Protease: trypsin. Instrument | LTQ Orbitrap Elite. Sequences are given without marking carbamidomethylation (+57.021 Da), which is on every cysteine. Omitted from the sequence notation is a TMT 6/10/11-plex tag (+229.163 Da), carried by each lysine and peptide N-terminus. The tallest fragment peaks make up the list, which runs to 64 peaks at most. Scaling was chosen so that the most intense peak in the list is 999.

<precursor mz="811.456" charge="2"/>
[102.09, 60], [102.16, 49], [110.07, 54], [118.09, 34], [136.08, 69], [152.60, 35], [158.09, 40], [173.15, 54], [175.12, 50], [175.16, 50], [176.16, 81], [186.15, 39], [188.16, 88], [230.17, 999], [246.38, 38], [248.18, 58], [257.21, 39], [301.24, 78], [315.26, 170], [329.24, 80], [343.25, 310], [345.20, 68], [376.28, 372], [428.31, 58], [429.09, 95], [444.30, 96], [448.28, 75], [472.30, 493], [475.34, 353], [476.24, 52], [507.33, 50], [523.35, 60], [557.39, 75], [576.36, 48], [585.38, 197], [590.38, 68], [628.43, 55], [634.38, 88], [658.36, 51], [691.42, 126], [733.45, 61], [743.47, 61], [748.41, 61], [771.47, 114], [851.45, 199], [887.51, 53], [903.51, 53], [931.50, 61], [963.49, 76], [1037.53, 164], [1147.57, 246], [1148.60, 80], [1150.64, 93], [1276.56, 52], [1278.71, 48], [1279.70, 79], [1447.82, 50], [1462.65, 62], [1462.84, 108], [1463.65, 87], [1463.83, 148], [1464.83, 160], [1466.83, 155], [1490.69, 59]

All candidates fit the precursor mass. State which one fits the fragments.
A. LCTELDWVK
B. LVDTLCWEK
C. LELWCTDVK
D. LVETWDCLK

Which one? C, LELWCTDVK.

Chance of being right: 99%
Peak assignments: 230.17 whole tag | 315.26 a1 | 343.25 b1 | 376.28 y1 | 444.30 a2 | 472.30 b2 | 475.34 y2 | 557.39 a3 | 585.38 b3 | 590.38 y3 | 691.42 y4 | 771.47 b4 | 851.45 y5 | 1037.53 y6 | 1147.57 b7